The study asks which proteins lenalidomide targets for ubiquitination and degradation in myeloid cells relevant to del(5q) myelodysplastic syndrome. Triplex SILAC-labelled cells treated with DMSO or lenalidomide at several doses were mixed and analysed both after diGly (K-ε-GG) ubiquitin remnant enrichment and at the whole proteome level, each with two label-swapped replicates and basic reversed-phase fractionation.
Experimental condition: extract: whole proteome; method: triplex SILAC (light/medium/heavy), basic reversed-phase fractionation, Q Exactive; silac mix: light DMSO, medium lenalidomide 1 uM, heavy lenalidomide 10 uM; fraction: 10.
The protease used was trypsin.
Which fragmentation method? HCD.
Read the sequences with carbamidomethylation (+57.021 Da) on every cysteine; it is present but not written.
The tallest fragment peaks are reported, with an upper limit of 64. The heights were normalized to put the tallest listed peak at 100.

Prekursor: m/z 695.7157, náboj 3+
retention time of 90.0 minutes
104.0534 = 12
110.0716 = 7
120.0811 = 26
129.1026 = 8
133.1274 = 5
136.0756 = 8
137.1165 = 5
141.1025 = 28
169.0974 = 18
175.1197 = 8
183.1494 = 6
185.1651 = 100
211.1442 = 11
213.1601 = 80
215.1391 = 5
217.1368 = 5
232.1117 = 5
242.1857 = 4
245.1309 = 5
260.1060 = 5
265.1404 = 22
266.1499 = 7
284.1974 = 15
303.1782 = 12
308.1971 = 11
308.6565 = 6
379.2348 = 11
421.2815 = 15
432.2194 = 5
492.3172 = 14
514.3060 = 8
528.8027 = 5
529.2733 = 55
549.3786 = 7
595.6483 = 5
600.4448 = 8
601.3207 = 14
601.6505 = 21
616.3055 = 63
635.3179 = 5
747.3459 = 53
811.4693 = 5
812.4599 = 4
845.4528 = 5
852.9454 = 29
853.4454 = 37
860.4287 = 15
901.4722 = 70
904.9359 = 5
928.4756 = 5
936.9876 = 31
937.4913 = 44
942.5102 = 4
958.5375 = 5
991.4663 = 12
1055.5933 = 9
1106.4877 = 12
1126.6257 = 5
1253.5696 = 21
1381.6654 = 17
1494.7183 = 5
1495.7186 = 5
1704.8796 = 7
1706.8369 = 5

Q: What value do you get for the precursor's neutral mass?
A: That works out to 2084.125 Da: (m/z − 1.00728) × 3.

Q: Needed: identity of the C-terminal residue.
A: That is arginine (R).

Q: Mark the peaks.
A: [(104.05, "immonium M"), (120.08, "immonium F"), (141.10, "internal-AP-CO"), (169.10, "internal-AP"), (175.12, "y(1)"), (183.15, "internal-PL-CO"), (185.17, "a(2)"), (211.14, "internal-PL"), (213.16, "b(2)"), (217.14, "internal-ML-CO"), (242.19, "internal-IK"), (245.13, "internal-ML"), (265.14, "y(5)^2"), (266.15, "internal-APP"), (284.20, "b(3)"), (303.18, "y(3)"), (308.20, "internal-PPL"), (308.66, "y(6)^2"), (379.23, "internal-IAPP"), (421.28, "internal-PPLI"), (432.22, "y(4)"), (529.27, "y(5)"), (549.38, "internal-PPLIK"), (601.32, "y(16)^3"), (601.65, "y(16)^3 isotope"), (616.31, "y(6)"), (747.35, "y(7)"), (852.95, "y(15)^2"), (853.45, "y(15)^2 isotope"), (860.43, "y(8)"), (901.47, "y(16)^2"), (928.48, "y(17)-NH3^2"), (936.99, "y(17)^2"), (937.49, "y(17)^2 isotope"), (991.47, "y(9)"), (1106.49, "y(10)"), (1253.57, "y(11)"), (1381.67, "y(12)"), (1704.88, "y(15)")]

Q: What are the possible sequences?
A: VIAPPLIKFDMLMSPEGAR [0.99]